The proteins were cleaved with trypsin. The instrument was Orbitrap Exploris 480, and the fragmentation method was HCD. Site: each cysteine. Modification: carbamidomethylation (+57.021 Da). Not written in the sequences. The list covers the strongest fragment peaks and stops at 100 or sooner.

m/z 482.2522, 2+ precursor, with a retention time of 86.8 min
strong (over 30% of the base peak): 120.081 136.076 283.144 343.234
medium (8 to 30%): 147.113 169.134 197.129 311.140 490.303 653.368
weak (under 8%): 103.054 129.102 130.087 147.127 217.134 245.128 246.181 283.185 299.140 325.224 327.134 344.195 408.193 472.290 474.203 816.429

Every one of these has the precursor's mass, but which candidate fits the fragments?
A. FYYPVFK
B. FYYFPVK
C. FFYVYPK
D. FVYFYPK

B
Per candidate, the matched b and y ions number 6 for A, 8 for B, 2 for C and 2 for D.

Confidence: 0.99
What each peak is: 120.081 [imm. F] | 136.076 [imm. Y] | 343.234 [y3] | 283.144 [a2] | 147.113 [y1] | 169.134 [int PV-CO] | 490.303 [y4] | 311.140 [b2] | 653.368 [y5] | 197.129 [int PV] | 129.102 [y1-H2O] | 246.181 [y2] | 816.429 [y6] | 130.087 [y1-NH3] | 299.140 [int YY-CO] | 327.134 [int YY] | 245.128 [int FP] | 474.203 [b3] | 408.193 [int YFP] | 217.134 [int FP-CO] | 325.224 [y3-H2O] | 344.195 [int FPV] | 472.290 [y4-H2O]